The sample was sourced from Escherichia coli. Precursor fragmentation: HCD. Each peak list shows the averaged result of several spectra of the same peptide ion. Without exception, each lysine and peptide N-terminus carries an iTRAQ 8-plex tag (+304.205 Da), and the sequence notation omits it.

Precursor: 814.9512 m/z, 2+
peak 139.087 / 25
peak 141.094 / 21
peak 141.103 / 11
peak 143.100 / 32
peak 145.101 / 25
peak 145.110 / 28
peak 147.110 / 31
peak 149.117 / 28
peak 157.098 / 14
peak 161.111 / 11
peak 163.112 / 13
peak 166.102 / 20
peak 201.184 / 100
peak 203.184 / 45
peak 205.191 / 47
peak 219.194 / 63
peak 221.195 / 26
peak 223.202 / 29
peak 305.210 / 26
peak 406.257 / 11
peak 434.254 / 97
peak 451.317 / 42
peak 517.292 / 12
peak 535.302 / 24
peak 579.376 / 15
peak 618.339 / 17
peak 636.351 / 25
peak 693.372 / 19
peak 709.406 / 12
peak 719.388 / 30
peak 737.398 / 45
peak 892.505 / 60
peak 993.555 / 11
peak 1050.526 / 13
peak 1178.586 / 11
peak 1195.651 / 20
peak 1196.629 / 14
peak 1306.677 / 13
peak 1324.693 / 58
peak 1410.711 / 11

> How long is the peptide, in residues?
Length: 9 residues.

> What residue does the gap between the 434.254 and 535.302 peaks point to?
Between the peaks lies a gap of 101.048, matching threonine (T), for which the residue mass is 101.048.

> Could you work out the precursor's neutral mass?
1627.888 Da, where the mass equals 2 times (m/z − 1.00728).

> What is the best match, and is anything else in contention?
ETTTPSEQK
How sure: 99%

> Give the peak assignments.
305.210,cleaved tag
406.257,a1
434.254,b1
451.317,y1
517.292,b2-H2O
535.302,b2
579.376,y2
618.339,b3-H2O
636.351,b3
709.406,a4
719.388,b4-H2O
737.398,b4
892.505,y5
993.555,y6
1050.526,b7
1178.586,b8
1195.651,y8